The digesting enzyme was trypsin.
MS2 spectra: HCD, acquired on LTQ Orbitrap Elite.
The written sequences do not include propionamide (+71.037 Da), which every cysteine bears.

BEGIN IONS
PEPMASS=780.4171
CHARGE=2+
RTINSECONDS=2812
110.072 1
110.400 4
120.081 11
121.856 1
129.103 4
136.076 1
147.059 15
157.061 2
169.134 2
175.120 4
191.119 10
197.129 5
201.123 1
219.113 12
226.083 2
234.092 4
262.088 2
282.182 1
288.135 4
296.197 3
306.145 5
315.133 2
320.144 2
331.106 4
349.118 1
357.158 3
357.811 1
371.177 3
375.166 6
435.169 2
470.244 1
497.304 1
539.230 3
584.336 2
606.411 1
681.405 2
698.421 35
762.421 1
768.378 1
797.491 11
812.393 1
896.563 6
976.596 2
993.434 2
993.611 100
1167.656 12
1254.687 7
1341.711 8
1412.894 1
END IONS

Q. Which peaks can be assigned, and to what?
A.
120.08 → imm. F
169.13 → internal PV-CO
175.12 → y1
191.12 → a2
197.13 → internal PV
219.11 → b2
234.09 → internal SC-CO
262.09 → internal SC
282.18 → internal PLA
288.14 → b3-H2O
296.20 → internal PVV
306.15 → b3
331.11 → internal SSC-H2O
349.12 → internal SSC
371.18 → internal CPV
375.17 → b4-H2O
470.24 → internal CPVV
497.30 → y9²⁺
584.34 → y10²⁺
698.42 → y6
797.49 → y7
896.56 → y8
976.60 → y9-NH3
993.61 → y9
1167.66 → y10
1254.69 → y11
1341.71 → y12

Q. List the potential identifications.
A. AFSSCPVVPLAIER 99%

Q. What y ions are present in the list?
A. y1, y6, y7, y8, y9, y10, y11 and y12.